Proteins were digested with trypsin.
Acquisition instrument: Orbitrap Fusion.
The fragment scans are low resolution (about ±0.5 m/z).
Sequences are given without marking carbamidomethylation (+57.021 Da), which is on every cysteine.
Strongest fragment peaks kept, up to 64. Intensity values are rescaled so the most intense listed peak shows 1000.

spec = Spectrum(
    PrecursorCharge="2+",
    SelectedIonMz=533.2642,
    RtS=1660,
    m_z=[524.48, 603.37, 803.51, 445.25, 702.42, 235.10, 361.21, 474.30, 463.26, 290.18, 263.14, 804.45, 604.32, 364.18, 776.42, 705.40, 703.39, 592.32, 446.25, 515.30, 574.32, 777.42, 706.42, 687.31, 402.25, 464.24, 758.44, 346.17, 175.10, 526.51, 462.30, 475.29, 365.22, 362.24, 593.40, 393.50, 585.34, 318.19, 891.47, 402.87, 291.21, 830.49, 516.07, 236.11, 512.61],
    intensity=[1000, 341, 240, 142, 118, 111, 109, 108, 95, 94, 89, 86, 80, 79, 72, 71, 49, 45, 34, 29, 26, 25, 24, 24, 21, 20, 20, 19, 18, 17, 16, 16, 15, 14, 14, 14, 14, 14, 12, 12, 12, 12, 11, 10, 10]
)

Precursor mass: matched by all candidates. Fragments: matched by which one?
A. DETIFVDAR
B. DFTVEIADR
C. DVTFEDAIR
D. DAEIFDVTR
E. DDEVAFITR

B (DFTVEIADR).

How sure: 99%
Peaks accounted for:
  235.10 a2
  263.14 b2
  290.18 y2
  361.21 y3
  362.24 y3 iso1
  364.18 b3
  365.22 b3 iso1
  402.25 y7++
  445.25 b4-H2O
  446.25 b4-H2O iso1
  463.26 b4
  464.24 b4 iso1
  474.30 y4
  475.29 y4 iso1
  524.48 parent-H2O++
  574.32 b5-H2O
  592.32 b5
  593.40 b5 iso1
  603.37 y5
  604.32 y5 iso1
  687.31 b6-H2O
  702.42 y6
  703.39 y6 iso1
  705.40 b6
  706.42 b6 iso1
  776.42 b7
  777.42 b7 iso1
  803.51 y7
  804.45 y7 iso1
  891.47 b8